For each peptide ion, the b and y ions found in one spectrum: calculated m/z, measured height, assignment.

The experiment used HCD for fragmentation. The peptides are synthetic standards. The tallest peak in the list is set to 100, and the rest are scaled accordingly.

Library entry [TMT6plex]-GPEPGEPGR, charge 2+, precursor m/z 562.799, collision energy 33
mz:175.119 int:17 y1
mz:287.192 int:17 b1
mz:329.193 int:100 y3
mz:384.244 int:1 b2
mz:458.236 int:1 y4
mz:513.287 int:49 b3
mz:612.310 int:41 y6
mz:667.361 int:5 b5
mz:796.404 int:48 b6
mz:838.405 int:7 y8
mz:950.478 int:4 b8

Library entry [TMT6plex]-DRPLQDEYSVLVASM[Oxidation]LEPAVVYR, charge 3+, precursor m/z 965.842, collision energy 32
mz:175.119 int:7 y1
mz:338.182 int:5 y2
mz:345.197 int:5 b1
mz:352.708 int:2 y6(2+)
mz:437.251 int:6 y3
mz:477.764 int:17 b6(2+)
mz:501.298 int:2 b2
mz:536.319 int:2 y4
mz:542.285 int:9 b7(2+)
mz:607.356 int:2 y5
mz:623.817 int:9 b8(2+)
mz:667.333 int:38 b9(2+)
mz:704.409 int:51 y6
mz:716.867 int:63 b10(2+)
mz:773.409 int:100 b11(2+)
mz:822.943 int:41 b12(2+)
mz:833.452 int:20 y7
mz:839.494 int:2 b5
mz:858.462 int:23 b13(2+)
mz:901.978 int:10 b14(2+)
mz:946.536 int:23 y8
mz:954.521 int:8 b6
mz:1032.038 int:4 b16(2+)
mz:1083.563 int:2 b7
mz:1093.571 int:7 y9
mz:1096.559 int:9 b17(2+)
mz:1180.603 int:18 y10
mz:1251.640 int:23 y11
mz:1333.659 int:8 b9
mz:1350.709 int:10 y12
mz:1432.727 int:10 b10
mz:1463.793 int:3 y13
mz:1545.811 int:6 b11
mz:1644.879 int:5 b12

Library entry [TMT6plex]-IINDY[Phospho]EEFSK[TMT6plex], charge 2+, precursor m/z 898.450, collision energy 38
mz:343.254 int:100 b1
mz:376.276 int:41 y1
mz:456.338 int:44 b2
mz:463.308 int:31 y2
mz:570.381 int:15 b3
mz:610.376 int:28 y3
mz:685.408 int:43 b4
mz:739.419 int:16 y4
mz:868.461 int:10 y5
mz:928.438 int:6 b5
mz:1057.480 int:7 b6
mz:1111.491 int:11 y6
mz:1186.523 int:8 b7
mz:1226.518 int:5 y7
mz:1333.591 int:5 b8
mz:1340.561 int:8 y8
mz:1420.624 int:2 b9
mz:1453.645 int:8 y9

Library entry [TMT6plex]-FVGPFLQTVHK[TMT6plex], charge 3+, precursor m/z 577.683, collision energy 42
mz:257.171 int:65 y2(2+)
mz:306.705 int:5 y3(2+)
mz:376.276 int:100 y1
mz:377.239 int:35 b1
mz:476.307 int:31 b2
mz:513.335 int:87 y2
mz:533.328 int:99 b3
mz:612.403 int:16 y3
mz:630.381 int:4 b4
mz:713.451 int:14 y4
mz:777.450 int:60 b5
mz:841.509 int:3 y5
mz:890.534 int:15 b6
mz:1018.592 int:4 b7
mz:1119.640 int:1 b8

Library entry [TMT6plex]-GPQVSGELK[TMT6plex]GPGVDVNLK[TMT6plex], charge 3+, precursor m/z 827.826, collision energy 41
mz:287.192 int:73 b1
mz:376.276 int:100 y1
mz:384.244 int:8 b2
mz:489.360 int:44 y2
mz:512.303 int:76 b3
mz:535.824 int:2 y8(2+)
mz:603.403 int:46 y3
mz:611.371 int:45 b4
mz:677.908 int:36 b9(2+)
mz:698.403 int:24 b5
mz:702.471 int:61 y4
mz:706.419 int:23 b10(2+)
mz:742.964 int:12 y10(2+)
mz:755.425 int:15 b6
mz:783.456 int:20 b12(2+)
mz:799.506 int:7 y11(2+)
mz:817.498 int:26 y5
mz:832.990 int:5 b13(2+)
mz:884.468 int:49 b7
mz:890.504 int:41 b14(2+)
mz:892.538 int:4 y13(2+)
mz:916.567 int:6 y6
mz:936.054 int:8 y14(2+)
mz:973.588 int:7 y7
mz:985.588 int:3 y15(2+)
mz:997.060 int:13 b16(2+)
mz:997.552 int:34 b8
mz:1053.602 int:5 b17(2+)
mz:1070.641 int:21 y8
mz:1098.144 int:4 y17(2+)
mz:1127.662 int:33 y9
mz:1484.920 int:3 y10

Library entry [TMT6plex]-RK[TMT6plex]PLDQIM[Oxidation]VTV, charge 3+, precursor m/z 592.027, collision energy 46
mz:118.086 int:4 y1
mz:219.134 int:9 y2
mz:372.268 int:4 b2(2+)
mz:386.271 int:4 b1
mz:477.337 int:4 b4(2+)
mz:534.850 int:100 b5(2+)
mz:598.879 int:40 b6(2+)
mz:655.421 int:7 b7(2+)
mz:1068.693 int:4 b5
mz:1196.752 int:2 b6

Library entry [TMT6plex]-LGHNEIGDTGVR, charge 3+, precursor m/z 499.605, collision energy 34
mz:175.119 int:11 y1
mz:269.171 int:43 b3(2+)
mz:326.192 int:100 b4(2+)
mz:331.209 int:5 y3
mz:343.254 int:5 b1
mz:359.198 int:1 y7(2+)
mz:390.714 int:100 b5(2+)
mz:400.276 int:28 b2
mz:432.257 int:47 y4
mz:447.256 int:6 b6(2+)
mz:475.766 int:1 b7(2+)
mz:533.280 int:2 b8(2+)
mz:537.335 int:23 b3
mz:547.283 int:5 y5
mz:604.305 int:45 y6
mz:651.378 int:2 b4
mz:717.389 int:18 y7
mz:780.420 int:3 b5
mz:846.432 int:6 y8
mz:960.474 int:3 y9

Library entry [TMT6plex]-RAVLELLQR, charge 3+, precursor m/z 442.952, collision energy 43
mz:175.119 int:66 y1
mz:193.639 int:30 b1(2+)
mz:229.158 int:14 b2(2+)
mz:278.692 int:10 b3(2+)
mz:303.178 int:19 y2
mz:335.234 int:16 b4(2+)
mz:399.755 int:100 b5(2+)
mz:416.262 int:29 y3
mz:456.297 int:23 b6(2+)
mz:457.308 int:6 b2
mz:512.839 int:4 b7(2+)
mz:529.346 int:32 y4
mz:556.377 int:5 b3
mz:658.388 int:23 y5
mz:669.461 int:4 b4
mz:771.472 int:11 y6
mz:798.503 int:25 b5
mz:870.541 int:3 y7
mz:911.588 int:5 b6
mz:941.578 int:4 y8

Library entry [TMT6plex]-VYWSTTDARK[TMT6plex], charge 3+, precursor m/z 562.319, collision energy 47
mz:266.692 int:6 y2(2+)
mz:302.211 int:100 y3(2+)
mz:329.239 int:96 b1
mz:359.724 int:2 y4(2+)
mz:376.276 int:78 y1
mz:460.772 int:2 y6(2+)
mz:492.302 int:72 b2
mz:597.327 int:8 y8(2+)
mz:603.414 int:20 y3
mz:678.381 int:20 b3
mz:678.859 int:6 y9(2+)
mz:718.441 int:3 y4
mz:765.413 int:15 b4
mz:866.461 int:2 b5
mz:920.536 int:2 y6
mz:1007.568 int:9 y7
mz:1082.536 int:6 b7
mz:1193.648 int:3 y8
mz:1356.711 int:2 y9